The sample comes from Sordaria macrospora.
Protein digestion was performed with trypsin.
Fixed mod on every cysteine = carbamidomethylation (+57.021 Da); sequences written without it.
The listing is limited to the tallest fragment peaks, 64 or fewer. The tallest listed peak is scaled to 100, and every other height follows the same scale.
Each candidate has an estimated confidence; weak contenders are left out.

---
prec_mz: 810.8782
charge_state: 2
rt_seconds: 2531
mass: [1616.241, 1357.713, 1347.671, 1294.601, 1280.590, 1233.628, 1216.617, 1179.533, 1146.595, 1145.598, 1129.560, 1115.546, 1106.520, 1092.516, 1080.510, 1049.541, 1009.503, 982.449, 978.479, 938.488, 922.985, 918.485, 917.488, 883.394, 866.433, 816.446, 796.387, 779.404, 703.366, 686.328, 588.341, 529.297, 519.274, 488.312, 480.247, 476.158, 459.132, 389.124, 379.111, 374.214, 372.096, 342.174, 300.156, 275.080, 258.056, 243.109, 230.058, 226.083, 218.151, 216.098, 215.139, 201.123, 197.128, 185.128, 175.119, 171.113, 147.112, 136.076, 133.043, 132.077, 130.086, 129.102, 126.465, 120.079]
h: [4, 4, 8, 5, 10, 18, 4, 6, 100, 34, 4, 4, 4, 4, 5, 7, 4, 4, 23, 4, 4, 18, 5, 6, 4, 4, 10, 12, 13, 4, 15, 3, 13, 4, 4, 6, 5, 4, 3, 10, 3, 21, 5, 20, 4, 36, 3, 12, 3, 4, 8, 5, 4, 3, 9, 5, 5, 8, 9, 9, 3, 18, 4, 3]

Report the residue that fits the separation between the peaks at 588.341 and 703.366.
Here the gap is 115.025, a match for aspartate (D) with its residue mass of 115.027.

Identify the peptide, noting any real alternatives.
CNNSPMTIDTIAQR - 0.99

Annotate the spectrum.
175.12 is y1 | 374.21 is y3 | 588.34 is y5 | 703.37 is y6 | 816.45 is y7 | 917.49 is y8 | 1145.60 is y10 | 275.08 is b2 | 389.12 is b3 | 476.16 is b4 | 258.06 is b2-NH3 | 372.10 is b3-NH3 | 459.13 is b4-NH3 | 133.04 is a1

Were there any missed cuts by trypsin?
Zero.